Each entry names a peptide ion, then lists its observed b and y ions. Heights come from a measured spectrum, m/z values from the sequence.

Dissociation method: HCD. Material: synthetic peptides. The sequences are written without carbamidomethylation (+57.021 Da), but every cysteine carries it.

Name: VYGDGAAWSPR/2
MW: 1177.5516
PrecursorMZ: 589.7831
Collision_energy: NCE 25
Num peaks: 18
263.139 280 b2
272.172 50 y2
320.160 50 b3
359.204 170 y3
435.187 60 b4
458.717 10 y9(2+)
492.209 10 b5
540.249 180 y10(2+)
545.283 130 y4
563.246 40 b6
616.320 210 y5
634.283 30 b7
687.357 60 y6
744.379 170 y7
820.362 40 b8
859.406 100 y8
916.427 999 y9
1079.490 110 y10

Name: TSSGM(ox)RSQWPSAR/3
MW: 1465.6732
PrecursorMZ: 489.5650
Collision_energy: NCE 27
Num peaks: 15
175.119 20 y1
189.087 170 b2
215.624 90 y4(2+)
308.664 10 y5(2+)
333.188 20 y3
426.187 10 b8(2+)
430.241 350 y4
494.260 20 y8(2+)
519.227 30 b9(2+)
567.777 30 y9(2+)
596.288 220 y10(2+)
616.320 80 y5
639.804 999 y11(2+)
683.320 290 y12(2+)
851.368 60 b8

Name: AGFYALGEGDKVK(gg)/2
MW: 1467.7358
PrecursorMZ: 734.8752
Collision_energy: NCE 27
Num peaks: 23
261.156 190 y1
276.134 200 b3
360.224 80 y2
439.198 210 b4
480.261 30 y8(2+)
488.319 70 y3
510.235 280 b5
597.312 60 y10(2+)
603.346 40 y4
623.319 130 b6
660.367 280 y5
670.846 20 y11(2+)
680.340 30 b7
699.357 50 y12(2+)
789.410 170 y6
809.383 40 b8
846.432 999 y7
959.516 539 y8
981.431 20 b10
1030.553 420 y9
1109.526 20 b11
1193.616 90 y10
1208.595 130 b12

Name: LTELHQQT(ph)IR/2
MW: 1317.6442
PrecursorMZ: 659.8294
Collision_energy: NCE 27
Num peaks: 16
175.119 659 y1
215.139 240 b2
288.203 999 y2
344.182 410 b3
431.700 380 y6(2+)
488.242 330 y7(2+)
552.763 240 y8(2+)
594.325 370 b5
597.276 180 y4
603.287 320 y9(2+)
722.383 330 b6
725.334 150 y5
850.442 230 b7
862.393 579 y6
975.477 160 y7
1144.540 120 b9

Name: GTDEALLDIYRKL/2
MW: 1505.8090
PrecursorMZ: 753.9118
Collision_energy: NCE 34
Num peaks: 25
159.076 80 b2
260.197 80 y2
274.103 160 b3
403.146 120 b4
404.240 20 y6(2+)
416.298 120 y3
460.782 40 y7(2+)
474.183 210 b5
517.324 40 y8(2+)
552.842 40 y9(2+)
579.361 260 y4
587.267 90 b6
617.364 40 y10(2+)
674.877 30 y11(2+)
692.445 559 y5
700.351 20 b7
725.401 10 y12(2+)
807.472 879 y6
815.378 20 b8
920.556 999 y7
1033.641 669 y8
1104.678 390 y9
1233.720 80 y10
1247.627 20 b11
1348.747 100 y11

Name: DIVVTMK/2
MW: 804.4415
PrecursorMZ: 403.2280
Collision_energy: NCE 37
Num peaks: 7
147.113 999 y1
229.118 420 b2
278.153 839 y2
328.187 20 b3
379.201 959 y3
478.269 420 y4
577.338 450 y5

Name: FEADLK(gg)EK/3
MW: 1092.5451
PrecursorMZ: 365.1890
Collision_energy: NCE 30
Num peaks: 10
147.113 440 y1
276.155 639 y2
277.118 999 b2
348.155 180 b3
463.182 350 b4
518.293 649 y3
576.266 60 b5
631.377 310 y4
746.404 330 y5
817.441 60 y6

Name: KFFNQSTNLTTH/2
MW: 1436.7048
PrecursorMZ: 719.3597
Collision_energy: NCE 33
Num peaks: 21
156.077 999 y1
257.124 390 y2
276.171 90 b2
358.172 180 y3
423.239 80 b3
471.256 60 y4
537.282 30 b4
585.299 50 y5
665.341 30 b5
686.347 50 y6
752.373 20 b6
773.379 100 y7
853.420 30 b7
901.437 20 y8
967.463 70 b8
1015.480 60 y9
1080.547 40 b9
1162.549 60 y10
1181.595 20 b10
1282.643 10 b11
1309.617 30 y11

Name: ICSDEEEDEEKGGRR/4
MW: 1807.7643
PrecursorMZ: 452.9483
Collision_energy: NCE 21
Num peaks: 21
274.122 140 b2
287.183 30 y5(2+)
316.162 50 y8(3+)
351.704 30 y6(2+)
359.176 70 y9(3+)
361.154 10 b3
402.190 20 y10(3+)
416.225 90 y7(2+)
445.204 30 y11(3+)
473.739 310 y8(2+)
476.181 50 b4
483.546 40 y12(3+)
512.557 749 y13(3+)
538.260 310 y9(2+)
565.901 999 y14(3+)
602.781 130 y10(2+)
605.224 90 b5
667.303 130 y11(2+)
724.816 90 y12(2+)
734.266 50 b6
768.332 30 y13(2+)